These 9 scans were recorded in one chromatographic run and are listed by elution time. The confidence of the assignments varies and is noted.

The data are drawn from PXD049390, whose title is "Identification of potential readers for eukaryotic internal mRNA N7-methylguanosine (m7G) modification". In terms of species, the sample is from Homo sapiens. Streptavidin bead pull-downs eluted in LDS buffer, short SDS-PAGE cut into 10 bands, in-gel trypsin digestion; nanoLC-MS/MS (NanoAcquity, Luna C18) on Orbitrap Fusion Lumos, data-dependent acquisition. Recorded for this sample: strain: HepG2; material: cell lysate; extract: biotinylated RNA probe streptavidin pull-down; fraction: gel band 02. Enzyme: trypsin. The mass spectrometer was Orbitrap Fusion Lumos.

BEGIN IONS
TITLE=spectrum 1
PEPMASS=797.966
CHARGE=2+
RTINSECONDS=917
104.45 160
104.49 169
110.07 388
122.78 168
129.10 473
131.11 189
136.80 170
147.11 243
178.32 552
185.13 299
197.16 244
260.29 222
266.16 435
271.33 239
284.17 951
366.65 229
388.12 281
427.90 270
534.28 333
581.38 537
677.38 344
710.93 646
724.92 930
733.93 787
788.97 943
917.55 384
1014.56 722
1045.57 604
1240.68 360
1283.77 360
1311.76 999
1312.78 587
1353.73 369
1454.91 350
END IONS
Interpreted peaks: 147.11 y(1)+ +K, 284.17 y(2)+ +H, 581.38 y(5)+ +ALI, 1240.68 y(11)+, 1353.73 y(12)+ +L, 677.38 y(12)++, 733.93 y(13)++ +I, 1014.56 b(9)+, 1311.76 b(12)+ +ALI, 724.92 b(13)++ +H, 129.10 y(1)-H2O+, 266.16 y(2)-H2O+, 1283.77 a(12)+, 788.97 prec-H2O++, 185.13 internal AL, 110.07 H immonium
Proposed peptide: KILTTEGRN[Deamidated]ALIHK
Confidence: 0.85
Calculated mass: 1593.9202 Da
From protein: ATP-dependent RNA helicase A (DHX9, Q08211)
Residues whose order the peaks leave open: T4-N9, A10-I12

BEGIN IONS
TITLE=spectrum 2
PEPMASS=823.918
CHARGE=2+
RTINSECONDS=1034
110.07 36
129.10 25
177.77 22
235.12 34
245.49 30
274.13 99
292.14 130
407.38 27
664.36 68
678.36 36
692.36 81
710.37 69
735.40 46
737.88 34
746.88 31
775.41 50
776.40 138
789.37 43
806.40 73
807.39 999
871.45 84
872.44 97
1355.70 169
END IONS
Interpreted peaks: 776.40 y(6)+, 1355.70 y(12)+, 678.36 y(12)++, 746.88 y(13)++ +H, 292.14 b(3)+ +GPH, 871.45 b(9)+, 129.10 y(1)-H2O+, 737.88 y(13)-H2O++, 274.13 b(3)-H2O+, 110.07 H immonium
Proposed peptide: GPHPSQGPIPFQQQ[Deamidated]K
Confidence: 0.20
Runners-up: GPHPSQGPIPFQ[Deamidated]QQK (0.20); GPHPSQGPIPFQQ[Deamidated]QK (0.20)
Positional isomers that this scan does not fully resolve.

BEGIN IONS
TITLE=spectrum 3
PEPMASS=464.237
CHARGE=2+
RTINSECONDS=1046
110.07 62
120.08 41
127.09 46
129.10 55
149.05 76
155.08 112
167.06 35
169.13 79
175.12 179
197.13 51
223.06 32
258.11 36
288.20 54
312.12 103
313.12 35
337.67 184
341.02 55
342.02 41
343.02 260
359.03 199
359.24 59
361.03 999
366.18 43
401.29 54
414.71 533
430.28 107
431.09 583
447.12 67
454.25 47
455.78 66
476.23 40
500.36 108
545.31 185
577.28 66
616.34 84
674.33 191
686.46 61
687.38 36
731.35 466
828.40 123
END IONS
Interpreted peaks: 175.12 y(1)+ +R, 476.23 y(3)+ +WD, 577.28 y(4)+ +T, 674.33 y(5)+ +P, 337.67 y(5)++, 731.35 y(6)+ +G, 366.18 y(6)++, 828.40 y(7)+ +P, 414.71 y(7)++, 197.13 b(2)+ +VP, 169.13 a(2)+
Proposed peptide: VPGPTWDR
Confidence: 0.99
Calculated mass: 926.4610 Da
From protein: ATP-dependent RNA helicase A (DHX9, Q08211)
Residues whose order the peaks leave open: W6-D7

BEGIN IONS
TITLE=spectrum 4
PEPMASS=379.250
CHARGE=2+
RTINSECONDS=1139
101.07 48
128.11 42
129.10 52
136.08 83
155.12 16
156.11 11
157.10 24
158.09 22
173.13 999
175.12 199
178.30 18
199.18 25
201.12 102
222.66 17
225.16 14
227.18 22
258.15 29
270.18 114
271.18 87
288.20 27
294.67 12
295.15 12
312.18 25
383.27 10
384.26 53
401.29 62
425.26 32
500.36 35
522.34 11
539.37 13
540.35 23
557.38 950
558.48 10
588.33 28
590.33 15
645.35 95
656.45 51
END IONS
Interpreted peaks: 175.12 y(1)+ +R, 288.20 y(2)+ +L, 401.29 y(3)+ +L, 500.36 y(4)+ +V, 557.38 y(5)+ +G, 656.45 y(6)+ +V, 201.12 b(2)+ +TV, 258.15 b(3)+ +G, 158.09 y(1)-NH3+, 271.18 y(2)-NH3+, 384.26 y(3)-NH3+, 540.35 y(5)-NH3+, 173.13 a(2)+, 129.10 internal VG-CO, 157.10 internal VG, 199.18 internal LL-CO, 227.18 internal LL, 270.18 internal GVL, 383.27 internal GVLL
Proposed peptide: TVGVLLR
Confidence: 0.99
Calculated mass: 756.4858 Da
From protein: ATP-dependent RNA helicase A (DHX9, Q08211)
Residues whose order the peaks leave open: none

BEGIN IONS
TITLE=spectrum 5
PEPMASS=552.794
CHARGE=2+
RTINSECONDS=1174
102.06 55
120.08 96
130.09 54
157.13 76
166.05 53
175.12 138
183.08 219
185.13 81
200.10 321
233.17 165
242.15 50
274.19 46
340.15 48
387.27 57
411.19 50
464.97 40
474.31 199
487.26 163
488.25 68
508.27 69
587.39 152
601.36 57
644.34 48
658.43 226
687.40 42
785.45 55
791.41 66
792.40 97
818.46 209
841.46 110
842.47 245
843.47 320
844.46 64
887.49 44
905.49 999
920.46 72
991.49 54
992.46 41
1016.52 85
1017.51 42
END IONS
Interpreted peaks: 175.12 y(1)+ +R, 274.19 y(2)+ +V, 387.27 y(3)+ +L, 474.31 y(4)+ +S, 587.39 y(5)+ +L, 658.43 y(6)+ +A, 818.46 y(7)+ +C[Carbamidomethyl], 905.49 y(8)+ +S, 200.10 b(2)+ +AQ, 1016.52 y(9)-NH3+, 508.27 y(9)-H2O++, 183.08 b(2)-NH3+, 157.13 internal AL-CO, 185.13 internal AL
Proposed peptide: AQSC[Carbamidomethyl]ALSLVR
Confidence: 0.99
Calculated mass: 1103.5757 Da
From protein: ATP-dependent RNA helicase A (DHX9, Q08211)
Residues whose order the peaks leave open: A1-Q2

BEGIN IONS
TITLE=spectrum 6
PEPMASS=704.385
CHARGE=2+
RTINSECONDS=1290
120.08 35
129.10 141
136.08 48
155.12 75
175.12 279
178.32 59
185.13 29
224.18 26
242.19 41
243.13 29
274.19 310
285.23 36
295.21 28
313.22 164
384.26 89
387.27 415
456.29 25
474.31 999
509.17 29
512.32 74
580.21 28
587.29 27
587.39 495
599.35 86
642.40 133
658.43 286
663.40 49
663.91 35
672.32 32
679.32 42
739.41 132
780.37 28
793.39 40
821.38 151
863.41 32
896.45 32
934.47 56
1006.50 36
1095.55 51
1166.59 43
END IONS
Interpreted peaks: 175.12 y(1)+ +R, 274.19 y(2)+ +V, 387.27 y(3)+ +L, 474.31 y(4)+ +S, 587.39 y(5)+ +L, 658.43 y(6)+ +A, 896.45 y(8)+ +SC[Trioxidation], 1095.55 y(10)+ +AQ, 1166.59 y(11)+ +A, 242.19 b(2)+ +KL, 313.22 b(3)+ +A, 384.26 b(4)+ +A, 512.32 b(5)+ +Q, 599.35 b(6)+ +S, 821.38 b(8)+ +C[Trioxidation]A, 934.47 b(9)+ +L, 456.29 y(4)-H2O+, 1006.50 y(9)-H2O+, 224.18 b(2)-H2O+, 295.21 b(3)-H2O+, 285.23 a(3)+, 793.39 a(8)+, 185.13 internal LA
Proposed peptide: KLAAQSC[Trioxidation]ALSLVR
Confidence: 0.90
Calculated mass: 1406.7551 Da
From protein: ATP-dependent RNA helicase A (DHX9, Q08211)
Residues whose order the peaks leave open: K1-L2

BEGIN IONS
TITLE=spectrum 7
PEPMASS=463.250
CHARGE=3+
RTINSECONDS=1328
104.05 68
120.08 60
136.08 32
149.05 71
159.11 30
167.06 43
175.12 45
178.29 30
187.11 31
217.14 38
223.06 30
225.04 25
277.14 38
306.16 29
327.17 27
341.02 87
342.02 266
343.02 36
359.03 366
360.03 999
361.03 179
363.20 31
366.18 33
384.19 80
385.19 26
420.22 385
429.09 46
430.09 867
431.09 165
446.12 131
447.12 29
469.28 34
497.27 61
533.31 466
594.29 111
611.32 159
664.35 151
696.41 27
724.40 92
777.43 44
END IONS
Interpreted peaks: 175.12 y(1)+ +R, 363.20 y(3)+ +ST, 420.22 y(4)+ +G, 533.31 y(5)+ +I, 664.35 y(6)+ +M, 777.43 y(7)+ +L, 327.17 b(4)+, 384.19 b(5)+ +G, 497.27 b(6)+ +I, 611.32 b(7)+ +N, 724.40 b(8)+ +L, 366.18 b(5)-H2O+, 594.29 b(7)-NH3+, 469.28 a(6)+, 104.05 M immonium
Proposed peptide: PSAAGINLMIGSTR
Confidence: 0.99
Calculated mass: 1386.7289 Da
From protein: ATP-dependent RNA helicase A (DHX9, Q08211)
Residues whose order the peaks leave open: P1-A4, S12-T13

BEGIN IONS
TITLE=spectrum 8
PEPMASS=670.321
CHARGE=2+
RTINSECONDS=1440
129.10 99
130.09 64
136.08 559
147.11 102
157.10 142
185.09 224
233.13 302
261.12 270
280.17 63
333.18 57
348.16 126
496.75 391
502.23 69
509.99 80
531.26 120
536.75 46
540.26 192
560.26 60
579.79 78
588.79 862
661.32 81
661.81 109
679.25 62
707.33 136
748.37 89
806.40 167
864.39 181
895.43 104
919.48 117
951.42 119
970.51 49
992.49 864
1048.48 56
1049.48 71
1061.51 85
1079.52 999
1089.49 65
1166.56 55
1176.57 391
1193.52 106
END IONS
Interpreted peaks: 147.11 y(1)+ +K, 502.23 y(4)+ +FGE[Cation:Na], 748.37 y(6)+ +FV, 895.43 y(7)+ +F, 992.49 y(8)+ +P, 496.75 y(8)++, 1079.52 y(9)+ +S, 540.26 y(9)++, 1176.57 y(10)+ +P, 588.79 y(10)++, 261.12 b(2)+ +YP, 348.16 b(3)+ +S, 1193.52 b(10)+, 129.10 y(1)-H2O+, 130.09 y(1)-NH3+, 1061.51 y(9)-H2O+, 531.26 y(9)-H2O++, 579.79 y(10)-H2O++, 233.13 a(2)+, 661.81 prec-NH3++, 157.10 internal PS-CO, 185.09 internal PS, 136.08 Y immonium
Proposed peptide: YPSPFFVFGEK, carrying a sodium ion in place of a proton (+21.982 Da) at an undetermined site
Confidence: 0.90
From protein: ATP-dependent RNA helicase A (DHX9, Q08211)

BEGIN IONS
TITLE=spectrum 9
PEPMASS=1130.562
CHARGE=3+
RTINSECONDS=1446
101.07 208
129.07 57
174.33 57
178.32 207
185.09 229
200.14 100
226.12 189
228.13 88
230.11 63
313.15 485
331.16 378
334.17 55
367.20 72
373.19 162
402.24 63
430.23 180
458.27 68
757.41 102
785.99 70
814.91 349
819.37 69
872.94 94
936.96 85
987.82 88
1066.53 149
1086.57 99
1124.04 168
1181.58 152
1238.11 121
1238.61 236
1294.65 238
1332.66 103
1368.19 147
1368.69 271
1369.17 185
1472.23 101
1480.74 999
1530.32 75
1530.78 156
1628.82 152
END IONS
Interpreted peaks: 1086.57 y(9)+, 757.41 y(13)++, 1628.82 y(14)+ +D, 814.91 y(14)++, 1066.53 y(18)++, 1124.04 y(19)++ +D, 1181.58 y(20)++ +D, 1238.11 y(21)++ +L, 1294.65 y(22)++ +I, 1368.19 y(23)++ +F, 1480.74 y(25)++ +PQ, 331.16 b(3)+ +TTQ, 430.23 b(4)+ +V, 1472.23 y(25)-NH3++, 185.09 b(2)-H2O+, 313.15 b(3)-H2O+, 402.24 a(4)+, 200.14 internal QV-CO, 226.12 internal PQ, 228.13 internal QV, 230.11 internal TQ, 373.19 internal PQF, 101.07 Q immonium, 1238.61 y(21)++ M+1, 1368.69 y(23)++ M+1
Proposed peptide: TTQVPQFILDDFIQN[Deamidated]DRAAEC[Carbamidomethyl]NIVVTQPR
Confidence: 0.85
Calculated mass: 3388.6722 Da
From protein: ATP-dependent RNA helicase A (DHX9, Q08211)
Residues whose order the peaks leave open: T1-Q3, P5-Q6, F12-N15, R17-E20, C21-R29